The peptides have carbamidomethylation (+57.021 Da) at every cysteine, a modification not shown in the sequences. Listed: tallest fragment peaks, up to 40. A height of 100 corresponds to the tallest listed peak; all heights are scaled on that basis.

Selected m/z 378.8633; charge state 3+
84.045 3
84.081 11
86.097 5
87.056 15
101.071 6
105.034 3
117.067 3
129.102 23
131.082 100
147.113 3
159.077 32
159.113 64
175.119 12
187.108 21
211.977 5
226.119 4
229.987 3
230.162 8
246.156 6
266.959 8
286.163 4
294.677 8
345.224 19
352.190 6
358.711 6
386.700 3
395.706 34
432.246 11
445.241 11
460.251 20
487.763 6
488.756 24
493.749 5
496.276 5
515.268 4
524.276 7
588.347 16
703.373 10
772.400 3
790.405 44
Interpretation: SASVSDKDVAR 99%
Elemental formula: C45H79N15O19
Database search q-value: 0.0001
Organism: Drosophila melanogaster
Observed mass: 1133.568 Da
Stretches of unproven order: none
Peak assignments:
84.081  immonium K-NH3
131.082  a(2)
159.077  b(2)
159.113  int SV-CO
175.119  y(1)
187.108  int SV
246.156  y(2)
286.163  y(5)-NH3++
294.677  y(5)++
345.224  y(3)
352.190  y(6)++
386.700  y(7)-H2O++
395.706  y(7)++
445.241  y(8)++
460.251  y(4)
488.756  y(9)++
515.268  y(10)-H2O++
524.276  y(10)++
588.347  y(5)
703.373  y(6)
772.400  y(7)-H2O
790.405  y(7)

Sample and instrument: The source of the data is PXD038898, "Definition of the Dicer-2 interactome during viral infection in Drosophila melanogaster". This one is from Drosophila melanogaster. Sample conditions: material: whole adult flies; extract: anti-GFP immunoprecipitate. The digesting enzyme was trypsin. Instrument: Q Exactive.